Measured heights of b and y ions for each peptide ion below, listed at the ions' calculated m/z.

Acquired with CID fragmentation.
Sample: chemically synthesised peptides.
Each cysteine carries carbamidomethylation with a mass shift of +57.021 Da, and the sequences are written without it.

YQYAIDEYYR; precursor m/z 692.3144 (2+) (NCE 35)
[292.129:40] = b2
[338.182:5] = y2
[373.161:1] = y5 2+
[429.703:1] = y6 2+
[455.193:15] = b3
[465.222:1] = y7 2+
[501.246:9] = y3
[526.230:17] = b4
[546.753:6] = y8 2+
[610.783:2] = y9 2+
[630.288:11] = y4
[639.314:18] = b5
[745.315:48] = y5
[754.341:5] = b6
[858.399:29] = y6
[883.383:4] = b7
[929.436:38] = y7
[1046.447:3] = b8
[1092.500:100] = y8
[1209.510:3] = b9
[1220.558:1] = y9

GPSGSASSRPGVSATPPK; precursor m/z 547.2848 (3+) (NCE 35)
[147.113:1] = y1
[155.081:1] = b2
[171.113:1] = y3 2+
[242.114:7] = b3
[244.166:3] = y2
[257.155:1] = y5 2+
[299.135:4] = b4
[341.218:13] = y3
[350.205:5] = y7 2+
[386.167:5] = b5
[394.188:5] = b9 2+
[442.266:13] = y4
[457.204:6] = b6
[471.225:1] = b11 2+
[505.293:5] = y10 2+
[513.303:2] = y5
[520.760:5] = b12 2+
[548.809:1] = y11 2+
[564.276:3] = b13 2+
[592.325:85] = y12 2+
[600.335:5] = y6
[627.844:88] = y13 2+
[631.268:1] = b8
[650.318:5] = b15 2+
[671.360:35] = y14 2+
[698.844:2] = b16 2+
[699.404:2] = y7
[699.870:63] = y15 2+
[743.386:100] = y16 2+
[747.371:3] = b17 2+
[756.425:4] = y8
[787.369:3] = b9
[791.913:1] = y17 2+
[853.478:9] = y9
[884.422:1] = b10
[941.444:1] = b11
[1009.579:1] = y10
[1040.512:1] = b12
[1127.544:1] = b13
[1183.643:1] = y12
[1198.581:1] = b14
[1299.629:1] = b15

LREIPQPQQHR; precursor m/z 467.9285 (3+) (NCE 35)
[156.593:1] = y2 2+
[175.119:7] = y1
[200.121:1] = b3 2+
[220.622:1] = y3 2+
[256.663:1] = b4 2+
[270.192:2] = b2
[284.651:1] = y4 2+
[305.190:28] = b5 2+
[312.178:11] = y2
[333.178:78] = y5 2+
[369.219:31] = b6 2+
[397.207:4] = y6 2+
[399.235:6] = b3
[417.745:7] = b7 2+
[440.236:48] = y3
[481.775:2] = b8 2+
[502.275:3] = y8 2+
[512.319:72] = b4
[566.797:2] = y9 2+
[568.295:16] = y4
[609.372:7] = b5
[614.333:10] = b10 2+
[644.847:2] = y10 2+
[665.348:100] = y5
[737.430:45] = b6
[793.406:1] = y6
[834.483:1] = b7
[890.459:1] = y7
[962.542:1] = b8
[1003.543:1] = y8
[1090.600:1] = b9

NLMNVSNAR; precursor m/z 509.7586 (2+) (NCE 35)
[175.119:3] = y1
[224.119:1] = y4 2+
[228.134:28] = b2
[246.156:6] = y2
[330.675:1] = y6 2+
[359.175:22] = b3
[360.199:10] = y3
[396.195:9] = y7 2+
[447.231:52] = y4
[452.737:12] = y8 2+
[473.218:17] = b4
[546.299:14] = y5
[572.286:29] = b5
[659.318:6] = b6
[660.342:51] = y6
[773.361:5] = b7
[791.383:100] = y7
[844.398:3] = b8
[904.467:1] = y8

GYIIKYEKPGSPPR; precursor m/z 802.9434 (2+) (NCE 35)
[221.092:1] = b2
[272.172:1] = y2
[334.176:22] = b3
[369.224:10] = y3
[434.234:1] = b7 2+
[434.238:1] = y8 2+
[447.260:8] = b4
[456.257:3] = y4
[498.282:1] = b8 2+
[513.278:4] = y5
[515.769:4] = y9 2+
[575.319:2] = b10 2+
[575.355:2] = b5
[579.817:20] = y10 2+
[610.331:85] = y6
[618.835:1] = b11 2+
[636.359:20] = y11 2+
[667.361:1] = b12 2+
[692.901:12] = y12 2+
[738.419:67] = b6
[738.426:67] = y7
[774.433:1] = y13 2+
[867.461:64] = b7
[867.468:64] = y8
[995.556:13] = b8
[1030.532:100] = y9
[1092.609:1] = b9
[1149.630:1] = b10
[1158.627:35] = y10
[1236.662:11] = b11
[1271.711:9] = y11
[1333.715:1] = b12
[1384.795:1] = y12
[1430.768:1] = b13

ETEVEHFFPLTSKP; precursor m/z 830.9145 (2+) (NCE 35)
[244.166:2] = y2
[331.198:2] = y3
[360.140:3] = b3
[395.229:1] = y7 2+
[432.245:4] = y4
[436.693:1] = b7 2+
[459.209:2] = b4
[468.763:1] = y8 2+
[510.227:2] = b8 2+
[537.293:3] = y9 2+
[545.329:1] = y5
[558.753:2] = b9 2+
[588.251:2] = b5
[601.814:2] = y10 2+
[615.295:1] = b10 2+
[642.382:27] = y6
[651.348:6] = y11 2+
[665.819:4] = b11 2+
[709.335:3] = b12 2+
[715.869:3] = y12 2+
[725.310:10] = b6
[766.393:10] = y13 2+
[773.383:27] = b13 2+
[789.451:19] = y7
[872.378:21] = b7
[936.519:10] = y8
[1019.447:100] = b8
[1073.578:18] = y9
[1116.500:3] = b9
[1202.620:10] = y10
[1229.584:33] = b10
[1301.689:3] = y11
[1330.631:33] = b11
[1417.663:22] = b12
[1430.731:3] = y12
[1545.758:8] = b13